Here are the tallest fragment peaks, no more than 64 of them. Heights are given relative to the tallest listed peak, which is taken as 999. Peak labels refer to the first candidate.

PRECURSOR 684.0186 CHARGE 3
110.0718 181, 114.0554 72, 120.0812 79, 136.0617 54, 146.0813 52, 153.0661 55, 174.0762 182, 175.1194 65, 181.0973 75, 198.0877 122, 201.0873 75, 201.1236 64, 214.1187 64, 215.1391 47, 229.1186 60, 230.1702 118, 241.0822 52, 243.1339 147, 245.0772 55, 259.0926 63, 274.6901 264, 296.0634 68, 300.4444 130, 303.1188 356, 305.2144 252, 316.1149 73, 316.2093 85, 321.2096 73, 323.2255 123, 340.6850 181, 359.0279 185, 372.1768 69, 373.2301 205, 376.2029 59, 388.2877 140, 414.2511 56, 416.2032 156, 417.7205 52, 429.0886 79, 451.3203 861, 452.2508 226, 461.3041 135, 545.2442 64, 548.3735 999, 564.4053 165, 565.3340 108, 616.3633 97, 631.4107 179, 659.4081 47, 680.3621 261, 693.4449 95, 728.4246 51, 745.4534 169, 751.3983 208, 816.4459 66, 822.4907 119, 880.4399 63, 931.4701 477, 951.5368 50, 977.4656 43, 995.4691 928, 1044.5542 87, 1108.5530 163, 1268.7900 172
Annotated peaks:
m/z 451.3203: y1 +K[TMTpro]
m/z 548.3735: y2 +P
m/z 274.6901: y2++
m/z 452.2508: b1 +[TMTpro]-M[Oxidation]
m/z 565.3340: b2 +L
m/z 680.3621: b3 +D
m/z 751.3983: b4 +A
m/z 880.4399: b5 +E
m/z 995.4691: b6 +D
m/z 1108.5530: b7 +I
m/z 631.4107: y3-H3PO4
m/z 316.2093: y3-H3PO4++
m/z 745.4534: y4-H3PO4
m/z 373.2301: y4-H3PO4++
m/z 616.3633: b3-CH4SO
m/z 816.4459: b5-CH4SO
m/z 931.4701: b6-CH4SO
m/z 977.4656: b6-H2O
m/z 1044.5542: b7-CH4SO
m/z 201.0873: int AE
m/z 201.1236: int LD-CO
m/z 214.1187: int VN
m/z 229.1186: int LD
m/z 245.0772: int ED
m/z 296.0634: int NT[Phospho]
m/z 316.1149: int DAE
m/z 305.2144: intact tag
Peptide call: [TMTpro]-M[Oxidation]LDAEDIVNT[Phospho]PK[TMTpro] - 99%
Mods: a TMTpro tag on the N-terminus, oxidation on M1, phosphorylation on T10 and a TMTpro tag on K12; Monoisotopic mass: 2049.0351 Da; Observed mass: 2049.034 Da

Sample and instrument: Sample organism: Homo sapiens. Recorded for this sample: material: left ventricular myocardium. The protein sample was treated with trypsin for digestion. The instrument in this experiment was Q Exactive HF-X. Note that fragments of known charge are reported as if singly charged.